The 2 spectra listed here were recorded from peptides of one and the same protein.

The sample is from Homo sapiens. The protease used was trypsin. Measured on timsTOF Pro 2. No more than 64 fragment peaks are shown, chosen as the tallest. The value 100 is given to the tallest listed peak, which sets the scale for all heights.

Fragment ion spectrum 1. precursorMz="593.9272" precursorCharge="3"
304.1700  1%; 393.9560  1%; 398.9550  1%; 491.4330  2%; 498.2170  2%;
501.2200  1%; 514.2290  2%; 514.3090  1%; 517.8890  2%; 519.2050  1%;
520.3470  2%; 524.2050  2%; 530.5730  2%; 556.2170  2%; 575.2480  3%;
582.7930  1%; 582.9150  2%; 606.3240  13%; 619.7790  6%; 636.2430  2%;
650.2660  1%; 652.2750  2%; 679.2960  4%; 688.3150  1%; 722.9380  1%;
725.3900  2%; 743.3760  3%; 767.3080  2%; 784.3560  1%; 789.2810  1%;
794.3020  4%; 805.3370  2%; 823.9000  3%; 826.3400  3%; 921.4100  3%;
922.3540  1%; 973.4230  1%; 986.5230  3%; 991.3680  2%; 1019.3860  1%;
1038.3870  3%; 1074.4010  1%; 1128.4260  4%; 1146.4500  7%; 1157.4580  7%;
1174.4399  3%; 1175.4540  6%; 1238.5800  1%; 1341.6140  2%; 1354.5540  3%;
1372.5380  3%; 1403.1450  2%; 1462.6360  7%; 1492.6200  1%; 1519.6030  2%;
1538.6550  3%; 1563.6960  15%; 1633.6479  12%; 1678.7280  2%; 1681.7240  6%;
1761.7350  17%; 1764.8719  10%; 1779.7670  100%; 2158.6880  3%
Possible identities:
* TDTSHHDQDHPTFNK: 99%
Ions assigned: 519.2050 -> b9^2, 524.2050 -> b5-H2O, 606.3240 -> y5, 619.7790 -> y10^2, 636.2430 -> b11^2, 679.2960 -> y11-H2O^2, 688.3150 -> y11^2, 743.3760 -> y6, 794.3020 -> b7, 922.3540 -> b8, 1019.3860 -> b9-H2O, 1146.4500 -> a10, 1174.4399 -> b10, 1354.5540 -> b12-H2O, 1372.5380 -> b12, 1462.6360 -> y12, 1519.6030 -> b13, 1563.6960 -> y13, 1633.6479 -> b14, 1678.7280 -> y14, 1779.7670 -> prec

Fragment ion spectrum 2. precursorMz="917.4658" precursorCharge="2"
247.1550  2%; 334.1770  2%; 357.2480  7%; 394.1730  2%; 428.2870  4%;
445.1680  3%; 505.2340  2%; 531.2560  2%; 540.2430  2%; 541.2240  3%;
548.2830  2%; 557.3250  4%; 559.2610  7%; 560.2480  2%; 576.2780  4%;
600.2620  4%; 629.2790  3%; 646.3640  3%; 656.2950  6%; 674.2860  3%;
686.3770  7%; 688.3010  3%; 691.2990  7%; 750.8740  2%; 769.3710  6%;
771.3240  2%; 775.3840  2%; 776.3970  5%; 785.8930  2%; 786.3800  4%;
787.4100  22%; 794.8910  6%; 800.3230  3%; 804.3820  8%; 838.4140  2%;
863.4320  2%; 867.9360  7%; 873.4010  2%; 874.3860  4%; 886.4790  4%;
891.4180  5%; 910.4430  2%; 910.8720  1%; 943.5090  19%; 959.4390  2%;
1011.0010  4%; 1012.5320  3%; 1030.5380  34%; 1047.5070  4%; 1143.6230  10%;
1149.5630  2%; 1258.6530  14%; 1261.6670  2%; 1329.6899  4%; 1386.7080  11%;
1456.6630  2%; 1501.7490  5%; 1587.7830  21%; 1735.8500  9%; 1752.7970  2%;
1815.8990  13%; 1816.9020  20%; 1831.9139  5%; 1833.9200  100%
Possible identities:
* VFSNGADLSGVTEEAPLK: 99%
Ions assigned: 334.1770 -> b3, 357.2480 -> y3, 428.2870 -> y4, 505.2340 -> b5, 548.2830 -> a6, 557.3250 -> y5, 559.2610 -> b6-NH3, 576.2780 -> b6, 674.2860 -> b7-NH3, 686.3770 -> y6, 691.2990 -> b7, 750.8740 -> y15^2, 776.3970 -> a8, 785.8930 -> y16-NH3^2, 786.3800 -> b8-H2O, 787.4100 -> y7, 804.3820 -> b8, 867.9360 -> y17^2, 873.4010 -> b9-H2O, 874.3860 -> b9-NH3, 886.4790 -> y8, 891.4180 -> b9, 943.5090 -> y9, 1012.5320 -> y10-H2O, 1030.5380 -> y10, 1047.5070 -> b11, 1143.6230 -> y11, 1258.6530 -> y12, 1329.6899 -> y13, 1386.7080 -> y14, 1587.7830 -> y16, 1833.9200 -> prec

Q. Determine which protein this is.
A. Alpha-1-antitrypsin (SERPINA1, P01009).

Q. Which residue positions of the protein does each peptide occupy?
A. TDTSHHDQDHPTFNK (35-49), VFSNGADLSGVTEEAPLK (335-352).

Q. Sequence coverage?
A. Together they cover 33 out of 418 residues (8%).